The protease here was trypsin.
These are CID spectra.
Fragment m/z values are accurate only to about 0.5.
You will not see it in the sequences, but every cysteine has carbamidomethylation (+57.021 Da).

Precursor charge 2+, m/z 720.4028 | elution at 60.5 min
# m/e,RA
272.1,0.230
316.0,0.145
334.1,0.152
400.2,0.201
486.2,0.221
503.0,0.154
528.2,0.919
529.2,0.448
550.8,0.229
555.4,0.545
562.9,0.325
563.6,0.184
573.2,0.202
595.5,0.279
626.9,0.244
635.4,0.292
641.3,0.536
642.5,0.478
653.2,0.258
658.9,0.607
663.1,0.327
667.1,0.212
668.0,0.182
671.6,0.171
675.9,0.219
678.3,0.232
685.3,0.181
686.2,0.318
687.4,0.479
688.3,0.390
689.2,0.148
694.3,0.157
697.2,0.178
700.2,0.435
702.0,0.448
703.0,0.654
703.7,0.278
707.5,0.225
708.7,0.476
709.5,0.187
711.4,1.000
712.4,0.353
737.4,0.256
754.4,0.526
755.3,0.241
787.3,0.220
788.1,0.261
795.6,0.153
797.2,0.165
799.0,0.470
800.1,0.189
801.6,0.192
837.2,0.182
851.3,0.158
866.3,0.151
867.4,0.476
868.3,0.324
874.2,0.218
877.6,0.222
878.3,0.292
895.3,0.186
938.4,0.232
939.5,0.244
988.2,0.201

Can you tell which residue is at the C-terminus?
R (arginine).

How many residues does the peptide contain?
13 residues long.

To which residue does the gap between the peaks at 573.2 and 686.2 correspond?
A gap of 113.0 fits leucine or isoleucine (L/I), residue mass 113.1.

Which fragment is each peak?
y2+ +PR at 272.1, y3+ +K at 400.2, y5+ +GA at 528.2, y6+ +I at 641.3, y7+ +L at 754.4, y8+ +L at 867.4, y10++ +WA at 562.9, y12++ +AE at 663.1, b3+ +DAE at 316.0, b5+ +WA at 573.2, b6+ +L at 686.2, y7-NH3+ at 737.4, p-H2O++ at 711.4, y7+ isotope at 755.3, y8+ isotope at 868.3

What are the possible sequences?
DAEWALLIGAKPR - confident, 99%

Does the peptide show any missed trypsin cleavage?
None present.

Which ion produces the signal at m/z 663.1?
That peak, m/z 663.1, is y12++: the last 12 residues (AEWALLIGAKPR), charge 2+.